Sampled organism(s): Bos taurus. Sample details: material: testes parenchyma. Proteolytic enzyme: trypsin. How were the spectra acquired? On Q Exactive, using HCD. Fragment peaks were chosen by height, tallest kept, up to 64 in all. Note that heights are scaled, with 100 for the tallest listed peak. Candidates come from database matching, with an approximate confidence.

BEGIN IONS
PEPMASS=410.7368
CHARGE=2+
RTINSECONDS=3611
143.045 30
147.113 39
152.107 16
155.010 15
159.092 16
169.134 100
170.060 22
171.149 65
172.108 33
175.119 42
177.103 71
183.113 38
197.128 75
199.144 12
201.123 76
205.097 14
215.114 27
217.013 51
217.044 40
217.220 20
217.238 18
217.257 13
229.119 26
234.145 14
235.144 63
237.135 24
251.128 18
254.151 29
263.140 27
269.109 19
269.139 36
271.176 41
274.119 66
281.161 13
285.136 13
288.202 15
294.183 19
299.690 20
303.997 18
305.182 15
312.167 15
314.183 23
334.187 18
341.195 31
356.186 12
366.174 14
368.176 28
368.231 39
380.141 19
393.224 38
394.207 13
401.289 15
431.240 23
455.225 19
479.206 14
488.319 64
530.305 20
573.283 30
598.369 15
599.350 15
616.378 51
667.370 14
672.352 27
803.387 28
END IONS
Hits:
* GFQSLLR - high
Modified residues: none
Monoisotopic mass: 819.4603 Da
Matched intensity: 19%
Source protein: Serpin B8 (SERPINB8, Q5BIR5)
Organism: Bos taurus
Observed mass: 819.459 Da
Interpreted peaks: 175.119 = y1, 288.202 = y2, 401.289 = y3, 488.319 = y4, 616.378 = y5, 205.097 = b2, 271.176 = y2-NH3, 598.369 = y5-H2O, 599.350 = y5-NH3, 299.690 = y5-H2O++, 177.103 = a2
Likely co-fragmented peptide: VVDLMVHMASK, 3+, precursor 410.55. Ions: 147.113 = y1, 199.144 = b2, 234.145 = y2, 305.182 = y3, 573.283 = y5, 672.352 = y6, 803.387 = y7